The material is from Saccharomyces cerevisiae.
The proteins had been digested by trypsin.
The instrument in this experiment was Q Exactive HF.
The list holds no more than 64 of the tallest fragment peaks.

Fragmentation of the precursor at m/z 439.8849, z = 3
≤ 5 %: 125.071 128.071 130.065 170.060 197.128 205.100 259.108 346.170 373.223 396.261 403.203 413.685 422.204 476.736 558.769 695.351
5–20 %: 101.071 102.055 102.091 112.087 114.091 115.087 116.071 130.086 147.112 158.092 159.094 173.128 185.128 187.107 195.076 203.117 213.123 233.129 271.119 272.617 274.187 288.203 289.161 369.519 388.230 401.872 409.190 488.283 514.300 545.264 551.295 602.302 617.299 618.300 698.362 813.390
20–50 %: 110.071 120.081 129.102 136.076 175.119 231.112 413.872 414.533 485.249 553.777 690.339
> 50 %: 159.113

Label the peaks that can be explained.
- immonium H, 110.071
- immonium R-NH3, 112.087
- immonium F, 120.081
- immonium Y, 136.076
- y1-NH3, 158.092
- y1, 175.119
- b2-NH3, 195.076
- y2, 274.187
- y8 3+, 369.519
- y3, 388.230
- y9 3+, 401.872
- y7-NH3 2+, 476.736
- y7 2+, 485.249
- y8-NH3 2+, 545.264
- y4, 551.295
- y8 2+, 553.777
- y9 2+, 602.302
- y5, 698.362
- y6, 813.390

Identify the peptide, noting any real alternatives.
NPHRDFYNVR
Estimated confidence: 99%